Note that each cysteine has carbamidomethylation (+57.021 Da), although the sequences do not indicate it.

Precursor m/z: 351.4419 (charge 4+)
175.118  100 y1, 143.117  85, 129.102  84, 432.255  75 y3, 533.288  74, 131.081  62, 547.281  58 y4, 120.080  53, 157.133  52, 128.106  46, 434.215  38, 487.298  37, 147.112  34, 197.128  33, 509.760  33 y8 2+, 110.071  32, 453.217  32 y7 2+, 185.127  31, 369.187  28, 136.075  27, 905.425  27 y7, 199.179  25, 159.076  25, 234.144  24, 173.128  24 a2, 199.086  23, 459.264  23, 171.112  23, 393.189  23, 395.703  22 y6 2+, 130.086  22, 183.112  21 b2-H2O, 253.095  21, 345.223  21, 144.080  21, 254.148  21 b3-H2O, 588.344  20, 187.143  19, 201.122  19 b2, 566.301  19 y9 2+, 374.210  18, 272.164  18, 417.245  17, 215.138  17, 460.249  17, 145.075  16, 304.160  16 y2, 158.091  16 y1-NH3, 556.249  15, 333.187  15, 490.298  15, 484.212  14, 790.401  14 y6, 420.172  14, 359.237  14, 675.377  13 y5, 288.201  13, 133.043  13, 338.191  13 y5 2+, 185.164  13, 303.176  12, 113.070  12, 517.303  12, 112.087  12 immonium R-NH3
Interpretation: ISALLDDKDKER
ID confidence: very likely, 90%
Error: -5.6 ppm
Bond coverage: 10 of 11
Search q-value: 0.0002
Source protein: Protein phosphatase 1 regulatory subunit 12B (Ppp1r12b, Q8BG95)
Protein positions: 476-487
Precursor neutral mass: 1401.738 Da
Order not fixed by the main ion series: I1-S2

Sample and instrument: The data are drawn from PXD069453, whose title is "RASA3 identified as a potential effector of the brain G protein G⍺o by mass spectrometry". Species: Mus musculus. Conditions of this sample: material: whole brain lysate immunoprecipitate; treatment: anti-Gαo IP, GTPγS; dose: 100 µM nucleotide; extract: gel plug in-gel tryptic digest. Proteins were digested with trypsin. Instrument used: Q Exactive Plus. Fragmentation used: HCD.